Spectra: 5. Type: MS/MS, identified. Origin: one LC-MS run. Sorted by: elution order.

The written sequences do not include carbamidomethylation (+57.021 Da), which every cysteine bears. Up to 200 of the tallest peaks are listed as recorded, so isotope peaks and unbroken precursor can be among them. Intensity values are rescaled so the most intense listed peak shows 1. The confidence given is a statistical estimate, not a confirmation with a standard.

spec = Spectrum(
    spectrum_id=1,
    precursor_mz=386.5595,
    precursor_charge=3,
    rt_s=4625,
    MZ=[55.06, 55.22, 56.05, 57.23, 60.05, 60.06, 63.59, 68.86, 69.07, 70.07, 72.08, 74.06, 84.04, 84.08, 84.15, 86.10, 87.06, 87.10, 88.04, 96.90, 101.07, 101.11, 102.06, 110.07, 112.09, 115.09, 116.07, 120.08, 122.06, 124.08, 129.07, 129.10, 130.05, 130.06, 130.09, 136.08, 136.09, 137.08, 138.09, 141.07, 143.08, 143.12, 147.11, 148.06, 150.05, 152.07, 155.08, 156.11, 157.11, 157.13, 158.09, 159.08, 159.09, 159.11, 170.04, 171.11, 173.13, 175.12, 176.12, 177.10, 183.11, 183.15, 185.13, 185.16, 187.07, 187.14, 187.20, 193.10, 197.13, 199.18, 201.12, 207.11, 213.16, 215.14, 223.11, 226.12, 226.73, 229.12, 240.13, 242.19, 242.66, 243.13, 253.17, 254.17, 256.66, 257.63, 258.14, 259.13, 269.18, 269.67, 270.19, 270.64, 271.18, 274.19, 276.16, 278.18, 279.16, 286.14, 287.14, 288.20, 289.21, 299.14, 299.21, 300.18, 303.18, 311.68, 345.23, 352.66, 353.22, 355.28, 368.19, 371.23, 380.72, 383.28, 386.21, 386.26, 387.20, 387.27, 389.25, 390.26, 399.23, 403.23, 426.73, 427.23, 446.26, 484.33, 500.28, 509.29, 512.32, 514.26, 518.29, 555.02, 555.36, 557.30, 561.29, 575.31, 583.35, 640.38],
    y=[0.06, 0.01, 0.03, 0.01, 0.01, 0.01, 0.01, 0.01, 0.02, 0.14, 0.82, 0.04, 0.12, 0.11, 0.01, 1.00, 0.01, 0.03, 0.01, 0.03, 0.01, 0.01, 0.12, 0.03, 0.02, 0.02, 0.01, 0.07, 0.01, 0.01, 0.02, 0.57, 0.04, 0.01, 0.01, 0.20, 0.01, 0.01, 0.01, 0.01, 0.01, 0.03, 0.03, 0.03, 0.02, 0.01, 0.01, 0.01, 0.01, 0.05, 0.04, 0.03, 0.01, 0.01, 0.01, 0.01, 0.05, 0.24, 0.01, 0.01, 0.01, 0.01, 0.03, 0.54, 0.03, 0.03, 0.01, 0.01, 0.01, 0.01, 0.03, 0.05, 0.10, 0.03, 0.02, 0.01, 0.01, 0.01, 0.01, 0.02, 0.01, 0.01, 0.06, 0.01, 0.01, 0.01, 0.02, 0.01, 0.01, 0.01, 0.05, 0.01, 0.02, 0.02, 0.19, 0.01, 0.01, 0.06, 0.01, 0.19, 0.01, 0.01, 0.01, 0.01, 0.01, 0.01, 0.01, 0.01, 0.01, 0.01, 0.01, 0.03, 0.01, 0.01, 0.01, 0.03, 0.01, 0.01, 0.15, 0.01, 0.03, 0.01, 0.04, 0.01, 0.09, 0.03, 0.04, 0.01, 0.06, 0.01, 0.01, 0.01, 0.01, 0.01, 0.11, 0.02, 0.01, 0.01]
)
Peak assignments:
m/z 175.12: y1
m/z 288.20: y2
m/z 389.25: y3
m/z 518.29: y4
m/z 575.31: y5
m/z 270.19: b2
m/z 383.28: b3
m/z 512.32: b4
m/z 256.66: b4²⁺
m/z 583.35: b5
m/z 640.38: b6
m/z 157.11: y1-H2O
m/z 158.09: y1-NH3
m/z 271.18: y2-NH3
m/z 500.28: y4-H2O
m/z 279.16: y5-H2O²⁺
m/z 253.17: b2-NH3
m/z 426.73: b8-H2O²⁺
m/z 355.28: a3
m/z 484.33: a4
m/z 555.36: a5
m/z 74.06: T immonium
m/z 84.04: E-H2O immonium
m/z 86.10: L/I immonium
m/z 102.06: E immonium
m/z 112.09: R-NH3 immonium
m/z 87.10: L/I immonium iso1
m/z 176.12: y1 iso1
m/z 254.17: b2-NH3 iso1
m/z 289.21: y2 iso1
m/z 390.26: y3 iso1
m/z 427.23: b8-H2O²⁺ iso1
First choice: IRLEAGETLR
Certainty: 99%
Monoisotopic mass: 1156.6564 Da; Precursor neutral mass: 1156.657 Da

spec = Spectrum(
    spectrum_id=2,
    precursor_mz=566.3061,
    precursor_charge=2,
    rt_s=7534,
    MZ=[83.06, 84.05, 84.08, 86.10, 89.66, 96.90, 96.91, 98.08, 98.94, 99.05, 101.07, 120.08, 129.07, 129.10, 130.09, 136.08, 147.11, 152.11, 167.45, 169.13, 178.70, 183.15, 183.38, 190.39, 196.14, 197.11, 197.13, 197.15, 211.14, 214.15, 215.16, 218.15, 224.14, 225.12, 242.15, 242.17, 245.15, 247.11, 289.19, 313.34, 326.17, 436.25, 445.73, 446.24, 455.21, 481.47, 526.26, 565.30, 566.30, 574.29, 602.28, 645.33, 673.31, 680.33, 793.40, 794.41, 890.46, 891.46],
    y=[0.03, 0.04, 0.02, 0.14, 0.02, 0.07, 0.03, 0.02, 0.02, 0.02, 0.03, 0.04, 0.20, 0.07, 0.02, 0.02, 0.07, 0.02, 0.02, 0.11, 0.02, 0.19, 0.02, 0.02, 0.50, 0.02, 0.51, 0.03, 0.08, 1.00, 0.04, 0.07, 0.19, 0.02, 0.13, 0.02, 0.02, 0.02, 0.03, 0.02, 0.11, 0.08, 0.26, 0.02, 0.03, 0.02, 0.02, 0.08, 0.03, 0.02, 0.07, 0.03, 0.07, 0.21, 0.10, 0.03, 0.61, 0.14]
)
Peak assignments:
m/z 147.11: y1
m/z 218.15: y2
m/z 289.19: y3
m/z 436.25: y4
m/z 680.33: y6
m/z 793.40: y7
m/z 890.46: y8
m/z 445.73: y8²⁺
m/z 242.15: b2
m/z 129.10: y1-H2O
m/z 130.09: y1-NH3
m/z 224.14: b2-H2O
m/z 225.12: b2-NH3
m/z 101.07: a1
m/z 214.15: a2
m/z 566.30: parent²⁺
m/z 183.15: internal IP-CO
m/z 211.14: internal IP
m/z 326.17: internal PLD
m/z 455.21: internal PLDE
m/z 602.28: internal PLDEF
m/z 84.05: E-H2O immonium
m/z 84.08: K-NH3 immonium
m/z 86.10: L/I immonium
m/z 120.08: F immonium
m/z 215.16: a2 iso1
m/z 446.24: y8²⁺ iso1
m/z 794.41: y7 iso1
m/z 891.46: y8 iso1
First choice: QIPLDEFAAK
Certainty: 99%
Monoisotopic mass: 1130.5972 Da; Precursor neutral mass: 1130.598 Da

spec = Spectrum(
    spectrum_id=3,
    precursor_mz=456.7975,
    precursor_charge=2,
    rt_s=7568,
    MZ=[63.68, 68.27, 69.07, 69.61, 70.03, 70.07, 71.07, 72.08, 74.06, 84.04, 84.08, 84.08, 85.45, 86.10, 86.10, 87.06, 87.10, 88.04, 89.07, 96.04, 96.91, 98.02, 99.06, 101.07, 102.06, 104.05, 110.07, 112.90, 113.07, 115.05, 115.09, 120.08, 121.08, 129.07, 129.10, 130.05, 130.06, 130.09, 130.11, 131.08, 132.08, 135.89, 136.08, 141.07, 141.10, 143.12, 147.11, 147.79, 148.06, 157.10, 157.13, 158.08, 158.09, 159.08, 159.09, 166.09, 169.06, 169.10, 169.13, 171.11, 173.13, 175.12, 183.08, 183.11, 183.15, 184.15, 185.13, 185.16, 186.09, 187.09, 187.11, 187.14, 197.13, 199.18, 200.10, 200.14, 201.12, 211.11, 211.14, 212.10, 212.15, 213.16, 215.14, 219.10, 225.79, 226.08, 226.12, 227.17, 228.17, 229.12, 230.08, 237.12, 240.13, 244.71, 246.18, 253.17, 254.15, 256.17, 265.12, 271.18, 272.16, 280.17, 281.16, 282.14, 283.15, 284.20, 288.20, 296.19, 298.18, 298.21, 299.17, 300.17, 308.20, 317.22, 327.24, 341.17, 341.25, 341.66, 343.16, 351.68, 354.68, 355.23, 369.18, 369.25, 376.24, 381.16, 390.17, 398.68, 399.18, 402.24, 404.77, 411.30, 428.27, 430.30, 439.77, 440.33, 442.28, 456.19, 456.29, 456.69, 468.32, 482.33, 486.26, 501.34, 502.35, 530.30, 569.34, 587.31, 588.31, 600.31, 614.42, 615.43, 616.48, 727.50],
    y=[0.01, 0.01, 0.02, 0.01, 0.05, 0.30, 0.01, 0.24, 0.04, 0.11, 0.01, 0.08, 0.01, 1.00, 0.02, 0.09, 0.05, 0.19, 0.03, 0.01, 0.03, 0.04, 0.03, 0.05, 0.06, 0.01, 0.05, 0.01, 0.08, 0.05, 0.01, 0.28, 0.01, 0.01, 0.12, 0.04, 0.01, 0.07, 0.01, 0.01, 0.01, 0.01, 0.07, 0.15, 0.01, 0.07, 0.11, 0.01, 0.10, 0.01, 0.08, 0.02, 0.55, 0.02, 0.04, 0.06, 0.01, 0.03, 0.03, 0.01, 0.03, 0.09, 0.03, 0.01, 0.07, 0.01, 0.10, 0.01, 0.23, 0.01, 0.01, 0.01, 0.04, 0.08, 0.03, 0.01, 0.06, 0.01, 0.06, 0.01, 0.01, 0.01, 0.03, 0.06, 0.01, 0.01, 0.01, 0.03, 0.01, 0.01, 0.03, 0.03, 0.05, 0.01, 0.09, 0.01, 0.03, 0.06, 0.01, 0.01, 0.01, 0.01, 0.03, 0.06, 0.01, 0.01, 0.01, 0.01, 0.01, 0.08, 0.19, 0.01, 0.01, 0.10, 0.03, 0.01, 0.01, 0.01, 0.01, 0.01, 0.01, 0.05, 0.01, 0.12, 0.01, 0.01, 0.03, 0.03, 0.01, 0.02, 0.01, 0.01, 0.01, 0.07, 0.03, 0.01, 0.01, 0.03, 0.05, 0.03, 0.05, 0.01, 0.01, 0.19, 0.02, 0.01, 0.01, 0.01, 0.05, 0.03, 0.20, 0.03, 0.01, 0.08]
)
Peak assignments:
m/z 147.11: y1
m/z 246.18: y2
m/z 317.22: y3
m/z 430.30: y4
m/z 501.34: y5
m/z 614.42: y6
m/z 727.50: y7
m/z 186.09: b2
m/z 299.17: b3
m/z 129.10: y1-H2O
m/z 130.09: y1-NH3
m/z 228.17: y2-H2O
m/z 169.06: b2-NH3
m/z 281.16: b3-H2O
m/z 282.14: b3-NH3
m/z 87.06: a1
m/z 158.09: a2
m/z 271.18: a3
m/z 143.12: internal AV-CO
m/z 157.13: internal AL-CO
m/z 171.11: internal AV
m/z 185.13: internal AL
m/z 199.18: internal LI-CO
m/z 227.17: internal LI
m/z 256.17: internal ALA
m/z 284.20: internal LAV
m/z 298.21: internal ALI
m/z 355.23: internal ALAV
m/z 369.25: internal ALIA
m/z 411.30: internal LIAL
m/z 72.08: V immonium
m/z 84.08: K-NH3 immonium
m/z 86.10: L/I immonium
m/z 87.10: L/I immonium iso1
m/z 187.09: b2 iso1
m/z 283.15: b3-NH3 iso1
m/z 300.17: b3 iso1
m/z 502.35: y5 iso1
m/z 615.43: y6 iso1
First choice: NALIALAVK
Certainty: 99%
Monoisotopic mass: 911.5804 Da; Precursor neutral mass: 911.580 Da

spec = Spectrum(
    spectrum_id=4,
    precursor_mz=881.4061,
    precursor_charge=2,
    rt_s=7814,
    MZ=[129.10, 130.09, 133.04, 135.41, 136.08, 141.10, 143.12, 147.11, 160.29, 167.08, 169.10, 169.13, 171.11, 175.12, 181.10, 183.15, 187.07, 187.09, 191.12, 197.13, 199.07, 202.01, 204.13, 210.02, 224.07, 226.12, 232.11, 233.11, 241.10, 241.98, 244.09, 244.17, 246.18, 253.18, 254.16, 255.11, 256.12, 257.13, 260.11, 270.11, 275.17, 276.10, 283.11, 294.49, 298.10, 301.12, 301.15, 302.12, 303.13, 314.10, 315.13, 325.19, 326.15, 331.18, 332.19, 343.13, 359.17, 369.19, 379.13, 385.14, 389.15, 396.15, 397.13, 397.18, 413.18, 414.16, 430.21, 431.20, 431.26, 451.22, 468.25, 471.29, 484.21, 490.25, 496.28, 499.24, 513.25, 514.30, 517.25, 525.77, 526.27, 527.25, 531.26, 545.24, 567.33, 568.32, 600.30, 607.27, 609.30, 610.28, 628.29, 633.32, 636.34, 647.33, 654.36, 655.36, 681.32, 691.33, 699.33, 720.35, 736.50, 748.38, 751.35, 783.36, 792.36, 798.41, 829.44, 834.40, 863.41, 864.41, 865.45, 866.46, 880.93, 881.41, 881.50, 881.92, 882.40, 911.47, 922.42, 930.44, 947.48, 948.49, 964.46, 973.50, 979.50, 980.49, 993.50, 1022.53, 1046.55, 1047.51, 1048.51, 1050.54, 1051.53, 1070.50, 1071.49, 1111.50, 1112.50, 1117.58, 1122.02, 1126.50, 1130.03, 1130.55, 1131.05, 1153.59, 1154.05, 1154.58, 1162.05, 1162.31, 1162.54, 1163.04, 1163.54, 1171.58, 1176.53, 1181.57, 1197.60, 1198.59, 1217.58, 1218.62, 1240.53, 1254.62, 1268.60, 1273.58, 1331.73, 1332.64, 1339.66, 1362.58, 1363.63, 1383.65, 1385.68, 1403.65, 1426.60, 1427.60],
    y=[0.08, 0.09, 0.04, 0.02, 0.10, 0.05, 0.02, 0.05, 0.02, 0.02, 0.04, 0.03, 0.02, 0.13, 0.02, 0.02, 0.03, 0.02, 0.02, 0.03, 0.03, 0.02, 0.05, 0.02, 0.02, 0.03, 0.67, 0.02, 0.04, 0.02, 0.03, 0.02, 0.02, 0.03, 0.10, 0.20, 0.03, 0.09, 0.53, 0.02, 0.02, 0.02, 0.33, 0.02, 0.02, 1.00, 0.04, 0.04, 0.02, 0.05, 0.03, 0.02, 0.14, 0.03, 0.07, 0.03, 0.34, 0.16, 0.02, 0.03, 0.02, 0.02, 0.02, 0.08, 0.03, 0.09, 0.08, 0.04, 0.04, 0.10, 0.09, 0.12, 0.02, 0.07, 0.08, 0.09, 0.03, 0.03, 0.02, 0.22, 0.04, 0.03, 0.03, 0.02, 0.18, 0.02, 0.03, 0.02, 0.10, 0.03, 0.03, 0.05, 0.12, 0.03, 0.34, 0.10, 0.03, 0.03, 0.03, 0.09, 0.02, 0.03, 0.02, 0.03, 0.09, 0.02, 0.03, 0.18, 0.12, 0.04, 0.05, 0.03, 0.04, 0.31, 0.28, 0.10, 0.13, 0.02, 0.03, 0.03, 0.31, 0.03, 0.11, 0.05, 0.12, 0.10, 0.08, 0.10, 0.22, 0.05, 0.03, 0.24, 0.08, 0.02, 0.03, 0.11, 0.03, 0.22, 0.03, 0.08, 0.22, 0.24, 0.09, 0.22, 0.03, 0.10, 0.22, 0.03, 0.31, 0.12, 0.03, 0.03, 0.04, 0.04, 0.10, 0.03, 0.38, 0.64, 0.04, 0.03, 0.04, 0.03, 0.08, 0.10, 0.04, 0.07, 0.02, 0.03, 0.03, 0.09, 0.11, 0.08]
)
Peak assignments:
m/z 147.11: y1
m/z 246.18: y2
m/z 496.28: y4
m/z 829.44: y7
m/z 973.50: y9
m/z 1217.58: y11
m/z 609.30: y11²⁺
m/z 1403.65: y13
m/z 260.11: b2
m/z 359.17: b3
m/z 430.21: b4
m/z 545.24: b5
m/z 129.10: y1-H2O
m/z 130.09: y1-NH3
m/z 1153.59: y11-CH4SO
m/z 600.30: y11-H2O²⁺
m/z 133.04: a1
m/z 232.11: a2
m/z 331.18: a3
m/z 517.25: a5
m/z 881.41: parent²⁺
m/z 396.15: internal YSY-H2O
m/z 414.16: internal YSY
m/z 136.08: Y immonium
m/z 233.11: a2 iso1
m/z 1154.58: y11-CH4SO iso1
First choice: CVVADPM[Oxidation]GSGLYSYVK
Certainty: 90%
Monoisotopic mass: 1760.8113 Da; From protein: cysteine synthase (NIES30_01380, A0A1U7JAS2); Position in protein: 201-216; Precursor neutral mass: 1760.798 Da

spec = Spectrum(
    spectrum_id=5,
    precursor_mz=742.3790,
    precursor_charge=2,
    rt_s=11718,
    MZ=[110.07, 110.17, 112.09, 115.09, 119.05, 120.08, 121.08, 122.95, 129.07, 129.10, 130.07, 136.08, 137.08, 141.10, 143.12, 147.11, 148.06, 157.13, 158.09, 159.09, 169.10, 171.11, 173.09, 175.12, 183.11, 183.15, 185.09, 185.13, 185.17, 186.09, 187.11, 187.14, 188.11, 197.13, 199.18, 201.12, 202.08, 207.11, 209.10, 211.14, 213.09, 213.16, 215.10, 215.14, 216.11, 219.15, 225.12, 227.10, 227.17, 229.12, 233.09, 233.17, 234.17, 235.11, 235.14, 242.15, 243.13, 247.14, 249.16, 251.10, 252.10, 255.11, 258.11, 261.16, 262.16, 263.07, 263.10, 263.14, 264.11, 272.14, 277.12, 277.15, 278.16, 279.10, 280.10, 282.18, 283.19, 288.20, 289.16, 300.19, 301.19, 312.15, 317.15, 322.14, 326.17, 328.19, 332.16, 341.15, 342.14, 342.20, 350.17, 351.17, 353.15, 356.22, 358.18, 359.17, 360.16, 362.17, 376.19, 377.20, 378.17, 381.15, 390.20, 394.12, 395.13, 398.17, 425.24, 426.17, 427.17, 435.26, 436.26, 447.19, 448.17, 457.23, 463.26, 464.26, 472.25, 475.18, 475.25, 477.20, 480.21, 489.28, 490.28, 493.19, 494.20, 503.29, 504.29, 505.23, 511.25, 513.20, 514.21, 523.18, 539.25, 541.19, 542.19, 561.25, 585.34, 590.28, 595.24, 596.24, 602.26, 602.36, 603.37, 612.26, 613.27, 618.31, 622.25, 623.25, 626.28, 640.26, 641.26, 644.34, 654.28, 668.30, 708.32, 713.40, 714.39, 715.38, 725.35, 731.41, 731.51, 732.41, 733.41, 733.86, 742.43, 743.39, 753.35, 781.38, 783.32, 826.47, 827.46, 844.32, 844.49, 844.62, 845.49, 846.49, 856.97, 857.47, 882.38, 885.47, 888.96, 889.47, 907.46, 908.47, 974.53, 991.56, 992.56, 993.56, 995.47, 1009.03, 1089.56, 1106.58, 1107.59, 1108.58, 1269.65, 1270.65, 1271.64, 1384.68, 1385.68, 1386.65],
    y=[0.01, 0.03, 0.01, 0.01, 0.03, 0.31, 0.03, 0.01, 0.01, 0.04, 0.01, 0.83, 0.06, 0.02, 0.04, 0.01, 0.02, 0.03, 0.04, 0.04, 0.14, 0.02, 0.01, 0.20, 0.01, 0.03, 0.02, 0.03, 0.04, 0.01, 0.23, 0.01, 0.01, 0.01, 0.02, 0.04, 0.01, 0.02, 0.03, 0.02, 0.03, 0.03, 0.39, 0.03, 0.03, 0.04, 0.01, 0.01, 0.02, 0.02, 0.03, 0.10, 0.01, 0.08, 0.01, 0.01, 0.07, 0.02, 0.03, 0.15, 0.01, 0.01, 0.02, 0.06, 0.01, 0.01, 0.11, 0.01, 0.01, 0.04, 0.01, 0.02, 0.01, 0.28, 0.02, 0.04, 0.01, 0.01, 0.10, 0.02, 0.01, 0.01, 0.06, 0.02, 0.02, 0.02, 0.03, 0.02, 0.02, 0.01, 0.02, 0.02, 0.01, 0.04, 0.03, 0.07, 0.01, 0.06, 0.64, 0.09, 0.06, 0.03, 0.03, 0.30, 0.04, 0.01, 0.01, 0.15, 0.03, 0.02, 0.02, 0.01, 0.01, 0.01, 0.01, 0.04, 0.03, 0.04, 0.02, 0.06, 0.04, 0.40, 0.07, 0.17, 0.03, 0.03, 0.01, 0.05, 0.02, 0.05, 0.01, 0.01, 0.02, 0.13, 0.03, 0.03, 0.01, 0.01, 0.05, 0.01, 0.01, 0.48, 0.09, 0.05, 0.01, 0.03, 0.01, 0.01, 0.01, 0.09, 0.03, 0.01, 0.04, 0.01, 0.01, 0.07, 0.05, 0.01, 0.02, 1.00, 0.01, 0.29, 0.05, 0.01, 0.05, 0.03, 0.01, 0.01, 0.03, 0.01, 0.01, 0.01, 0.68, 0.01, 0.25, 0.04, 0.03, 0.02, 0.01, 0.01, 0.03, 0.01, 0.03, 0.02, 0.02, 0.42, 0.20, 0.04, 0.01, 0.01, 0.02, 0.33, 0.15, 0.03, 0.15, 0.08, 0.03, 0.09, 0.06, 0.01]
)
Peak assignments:
m/z 175.12: y1
m/z 289.16: y2
m/z 376.19: y3
m/z 489.28: y4
m/z 602.36: y5
m/z 731.41: y6
m/z 844.49: y7
m/z 991.56: y8
m/z 1106.58: y9
m/z 1269.65: y10
m/z 1384.68: y11
m/z 215.10: b2
m/z 378.17: b3
m/z 493.19: b4
m/z 640.26: b5
m/z 753.35: b6
m/z 882.38: b7
m/z 995.47: b8
m/z 158.09: y1-NH3
m/z 272.14: y2-NH3
m/z 359.17: y3-NH3
m/z 472.25: y4-NH3
m/z 585.34: y5-NH3
m/z 713.40: y6-H2O
m/z 826.47: y7-H2O
m/z 827.46: y7-NH3
m/z 974.53: y8-NH3
m/z 1089.56: y9-NH3
m/z 360.16: b3-H2O
m/z 475.18: b4-H2O
m/z 622.25: b5-H2O
m/z 187.11: a2
m/z 350.17: a3
m/z 612.26: a5
m/z 725.35: a6
m/z 733.86: parent-NH3²⁺
m/z 183.11: internal IS-H2O
m/z 199.18: internal LI-CO
m/z 201.12: internal IS
m/z 202.08: internal SN
m/z 215.14: internal IE-CO
m/z 225.12: internal IE-H2O
m/z 227.17: internal LI
m/z 233.17: internal FI-CO
m/z 235.11: internal DF-CO
m/z 243.13: internal IE
m/z 251.10: internal DY-CO
m/z 261.16: internal FI
m/z 263.10: internal DF
m/z 279.10: internal DY
m/z 356.22: internal IEL
m/z 390.20: internal FIE
m/z 394.12: internal DYD
m/z 426.17: internal YDF
m/z 503.29: internal FIEL
m/z 505.23: internal DFIE
m/z 539.25: internal YDFI
m/z 541.19: internal DYDF
m/z 112.09: R-NH3 immonium
m/z 120.08: F immonium
m/z 136.08: Y immonium
m/z 121.08: F immonium iso1
m/z 137.08: Y immonium iso1
m/z 188.11: a2 iso1
m/z 216.11: b2 iso1
m/z 234.17: internal FI-CO iso1
m/z 252.10: internal DY-CO iso1
m/z 262.16: internal FI iso1
m/z 264.11: internal DF iso1
m/z 280.10: internal DY iso1
m/z 377.20: y3 iso1
m/z 395.13: internal DYD iso1
m/z 427.17: internal YDF iso1
m/z 490.28: y4 iso1
m/z 494.20: b4 iso1
m/z 504.29: internal FIEL iso1
m/z 542.19: internal DYDF iso1
m/z 603.37: y5 iso1
m/z 613.27: a5 iso1
m/z 641.26: b5 iso1
m/z 732.41: y6 iso1
m/z 733.41: y6 iso2
m/z 845.49: y7 iso1
m/z 846.49: y7 iso2
m/z 992.56: y8 iso1
m/z 993.56: y8 iso2
m/z 1107.59: y9 iso1
m/z 1270.65: y10 iso1
m/z 1271.64: y10 iso2
m/z 1385.68: y11 iso1
First choice: VDYDFIELISNR
Certainty: 90%
Monoisotopic mass: 1482.7355 Da; Precursor neutral mass: 1482.743 Da

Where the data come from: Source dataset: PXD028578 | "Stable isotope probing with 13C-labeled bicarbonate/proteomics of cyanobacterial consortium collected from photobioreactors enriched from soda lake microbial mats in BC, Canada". Organism of origin: Phormidium sp. OSCR. Conditions of this sample: material: cell pellet; treatment: 13C-bicarbonate (2% 13C); setting: stirred photobioreactor, 16:8 h light:dark. The proteins had been digested by trypsin. Precursors were fragmented using HCD; instrument: Q Exactive.